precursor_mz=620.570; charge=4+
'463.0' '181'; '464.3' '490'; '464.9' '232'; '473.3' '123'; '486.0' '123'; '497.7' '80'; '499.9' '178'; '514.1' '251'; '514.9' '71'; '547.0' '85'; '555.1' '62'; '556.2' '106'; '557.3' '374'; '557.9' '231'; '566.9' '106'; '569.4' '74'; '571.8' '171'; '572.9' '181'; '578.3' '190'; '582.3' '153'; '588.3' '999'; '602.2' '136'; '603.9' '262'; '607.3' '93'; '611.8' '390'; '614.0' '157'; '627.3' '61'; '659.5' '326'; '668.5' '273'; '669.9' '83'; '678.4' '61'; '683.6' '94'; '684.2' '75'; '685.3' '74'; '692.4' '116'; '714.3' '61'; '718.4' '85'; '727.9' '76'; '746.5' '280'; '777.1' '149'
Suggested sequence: [TMT6plex]-VNLEESSGVENS[Phospho]PAGARPK[TMT6plex]
Confidence: high, 98%
PTMs: a TMT 6/10/11-plex tag on the N-terminus, phosphorylation on S12 and a TMT 6/10/11-plex tag on K19; Calculated monoisotopic mass: 2478.2521 Da; Share of listed intensity explained: 18%; Protein match: Sec1 family domain-containing protein 1 (SCFD1, Q8WVM8); Position in protein: 292-310; Organism: Homo sapiens; Stretches of unproven order: V1-S7, G8-V9, N11-R17, P18-K19
Peak assignments:
473.3,y2
603.9,y9++
668.5,y10++
746.5,y12++
572.9,b9++
555.1,y9-H3PO4++
556.2,b3 or y14+++

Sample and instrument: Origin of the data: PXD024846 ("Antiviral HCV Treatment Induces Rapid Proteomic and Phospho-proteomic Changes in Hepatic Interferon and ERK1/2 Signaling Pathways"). Source organism: Homo sapiens. The mass spectrometer was Orbitrap Fusion. Fragment tolerance: 0.5 m/z.